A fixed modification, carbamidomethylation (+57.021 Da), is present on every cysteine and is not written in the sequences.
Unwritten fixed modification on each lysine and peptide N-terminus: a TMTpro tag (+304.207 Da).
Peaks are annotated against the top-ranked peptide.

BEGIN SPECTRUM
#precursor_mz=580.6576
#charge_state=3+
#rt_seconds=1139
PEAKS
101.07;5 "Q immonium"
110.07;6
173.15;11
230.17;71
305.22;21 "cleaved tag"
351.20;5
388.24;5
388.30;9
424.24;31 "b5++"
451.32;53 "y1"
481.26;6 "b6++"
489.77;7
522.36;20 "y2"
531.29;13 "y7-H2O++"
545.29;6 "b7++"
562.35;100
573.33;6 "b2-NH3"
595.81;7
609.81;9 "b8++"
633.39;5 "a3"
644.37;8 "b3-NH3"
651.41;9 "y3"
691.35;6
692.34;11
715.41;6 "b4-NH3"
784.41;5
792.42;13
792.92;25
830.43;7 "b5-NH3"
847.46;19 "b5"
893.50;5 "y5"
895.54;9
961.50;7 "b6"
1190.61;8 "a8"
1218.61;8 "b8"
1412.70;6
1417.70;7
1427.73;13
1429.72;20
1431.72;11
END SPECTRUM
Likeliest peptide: REAADNQEAK
How sure: confident, 99%
Not ruled out: none in contention
PTMs: only the fixed ones
Elemental formula: C60[13C]14H124N18[15N]4O25
Calculated monoisotopic mass: 1738.9459 Da
Precursor error: +2.9 ppm
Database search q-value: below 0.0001
Source protein: SPARC-like protein 1 (Sparcl1, P70663)
Organism: Mus musculus
Observed mass: 1738.951 Da
Stretches of unproven order: R1-D5

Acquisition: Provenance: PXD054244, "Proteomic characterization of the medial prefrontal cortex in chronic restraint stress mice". The sample derives from Mus musculus. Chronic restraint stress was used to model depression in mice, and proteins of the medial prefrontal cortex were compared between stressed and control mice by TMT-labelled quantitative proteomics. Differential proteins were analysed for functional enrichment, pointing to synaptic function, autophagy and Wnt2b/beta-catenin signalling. Sample details: material: medial prefrontal cortex. Protease: trypsin. Spectra from Orbitrap Fusion Lumos.